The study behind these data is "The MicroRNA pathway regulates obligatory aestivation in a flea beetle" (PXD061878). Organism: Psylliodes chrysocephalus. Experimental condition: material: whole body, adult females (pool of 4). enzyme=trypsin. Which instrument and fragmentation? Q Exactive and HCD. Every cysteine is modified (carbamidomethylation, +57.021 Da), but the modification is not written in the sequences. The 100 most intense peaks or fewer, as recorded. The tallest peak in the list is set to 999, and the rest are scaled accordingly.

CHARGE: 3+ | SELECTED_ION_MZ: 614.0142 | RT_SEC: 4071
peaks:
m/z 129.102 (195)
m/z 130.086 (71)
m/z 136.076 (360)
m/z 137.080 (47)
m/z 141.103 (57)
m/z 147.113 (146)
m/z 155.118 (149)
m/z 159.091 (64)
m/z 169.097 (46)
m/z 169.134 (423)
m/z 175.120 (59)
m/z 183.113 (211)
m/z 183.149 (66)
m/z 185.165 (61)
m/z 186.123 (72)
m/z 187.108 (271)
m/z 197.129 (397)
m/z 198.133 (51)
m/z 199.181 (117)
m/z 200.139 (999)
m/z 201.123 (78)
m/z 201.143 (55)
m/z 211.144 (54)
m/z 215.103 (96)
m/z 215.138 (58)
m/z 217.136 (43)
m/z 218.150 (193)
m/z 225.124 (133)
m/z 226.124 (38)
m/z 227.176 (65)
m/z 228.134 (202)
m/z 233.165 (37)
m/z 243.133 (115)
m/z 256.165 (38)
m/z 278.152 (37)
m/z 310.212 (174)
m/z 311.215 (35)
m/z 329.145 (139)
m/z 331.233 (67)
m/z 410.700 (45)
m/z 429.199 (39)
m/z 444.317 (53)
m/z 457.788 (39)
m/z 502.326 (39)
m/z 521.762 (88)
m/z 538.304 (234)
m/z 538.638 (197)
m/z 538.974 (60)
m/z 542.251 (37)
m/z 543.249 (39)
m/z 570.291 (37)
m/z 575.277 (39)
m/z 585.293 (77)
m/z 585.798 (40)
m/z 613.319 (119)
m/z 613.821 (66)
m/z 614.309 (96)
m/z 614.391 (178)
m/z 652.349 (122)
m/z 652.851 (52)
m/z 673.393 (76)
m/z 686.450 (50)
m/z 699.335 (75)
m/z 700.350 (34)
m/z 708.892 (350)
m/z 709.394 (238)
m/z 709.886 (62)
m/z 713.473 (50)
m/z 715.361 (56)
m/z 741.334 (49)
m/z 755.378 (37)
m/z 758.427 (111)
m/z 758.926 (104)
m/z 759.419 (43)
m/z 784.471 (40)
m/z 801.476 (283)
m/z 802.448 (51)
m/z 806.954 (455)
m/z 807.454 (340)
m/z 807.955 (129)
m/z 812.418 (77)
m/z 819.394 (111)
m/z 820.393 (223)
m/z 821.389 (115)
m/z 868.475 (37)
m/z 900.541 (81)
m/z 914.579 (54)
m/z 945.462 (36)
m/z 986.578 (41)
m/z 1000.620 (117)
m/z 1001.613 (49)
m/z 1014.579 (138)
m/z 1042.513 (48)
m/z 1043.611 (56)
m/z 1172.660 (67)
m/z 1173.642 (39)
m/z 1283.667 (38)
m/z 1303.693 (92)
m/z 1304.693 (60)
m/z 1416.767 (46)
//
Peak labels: 147.113 = y1 +K, 218.150 = y2 +A, 331.233 = y3 +I, 444.317 = y4 +I, 673.393 = y6 +ND, 801.476 = y7 +K, 457.788 = y8^2 +L, 1043.611 = y9 +E, 1172.660 = y10 +E, 1303.693 = y11 +M, 652.349 = y11^2, 1416.767 = y12 +I, 708.892 = y12^2, 758.427 = y13^2 +V, 806.954 = y14^2 +P, 538.304 = y14^3, 228.134 = b2 +NL, 129.102 = y1-H2O, 130.086 = y1-NH3, 201.123 = y2-NH3, 200.139 = a2, 310.212 = internal-LPV, 699.335 = internal-PVIMEE, 201.143 = a2+i, 311.215 = internal-LPV+i, 538.638 = y14^3+i, 538.974 = y14^3+2i, 652.851 = y11^2+i, 709.394 = y12^2+i, 758.926 = y13^2+i, 807.454 = y14^2+i, 807.955 = y14^2+2i, 1304.693 = y11+i
Sequence: NLPVIMEELKNDIIAK (confident)
Mods: none
Theoretical neutral mass: 1839.0176 Da
Bond coverage: 13 of 15
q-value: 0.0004
Source protein: Uncharacterized protein (PSYICH_LOCUS1471, A0A9P0G809)
Protein positions: 118-133
Organism: Psylliodes chrysocephalus
Residues the ladder does not order: N1-L2, N11-D12
Looks chimeric with: DVNVDALEILK, 2+, precursor 614.84. Ions: 215.103 = b2, 329.145 = b3, 502.326 = y4, 900.541 = y8, 1014.579 = y9